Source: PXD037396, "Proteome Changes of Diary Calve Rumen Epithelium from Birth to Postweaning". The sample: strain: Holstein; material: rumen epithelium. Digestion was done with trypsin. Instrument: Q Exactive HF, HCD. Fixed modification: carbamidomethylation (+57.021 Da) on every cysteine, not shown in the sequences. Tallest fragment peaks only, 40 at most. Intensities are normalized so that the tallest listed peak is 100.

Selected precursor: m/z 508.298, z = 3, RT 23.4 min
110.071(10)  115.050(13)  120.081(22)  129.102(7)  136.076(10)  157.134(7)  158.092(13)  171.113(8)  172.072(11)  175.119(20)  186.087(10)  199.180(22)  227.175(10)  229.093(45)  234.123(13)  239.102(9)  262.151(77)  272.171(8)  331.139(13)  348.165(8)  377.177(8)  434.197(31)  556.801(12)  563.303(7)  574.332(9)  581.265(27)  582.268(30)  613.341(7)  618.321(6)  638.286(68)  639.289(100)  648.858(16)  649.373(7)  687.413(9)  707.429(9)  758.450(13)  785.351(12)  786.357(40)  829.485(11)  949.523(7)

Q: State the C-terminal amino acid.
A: Arginine [R].

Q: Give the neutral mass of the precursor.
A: 1521.872 Da = 3 × (m/z − 1.00728).

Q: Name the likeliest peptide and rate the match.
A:
- LLALYNQGHIKPR, 0.99

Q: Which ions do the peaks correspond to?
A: 110.071 -> imm(H), 136.076 -> imm(Y), 158.092 -> y1-NH3, 175.119 -> y1, 199.180 -> a2, 227.175 -> b2, 272.171 -> y2, 556.801 -> y9 2+, 613.341 -> y10 2+, 648.858 -> y11 2+, 707.429 -> y6, 949.523 -> y8
Likely co-fragmented peptide: GGNFGFGDSR [z=2] - 115.050 -> b2, 229.093 -> b3, 262.151 -> y2, 377.177 -> y3, 434.197 -> y4, 581.265 -> y5, 638.286 -> y6, 785.351 -> y7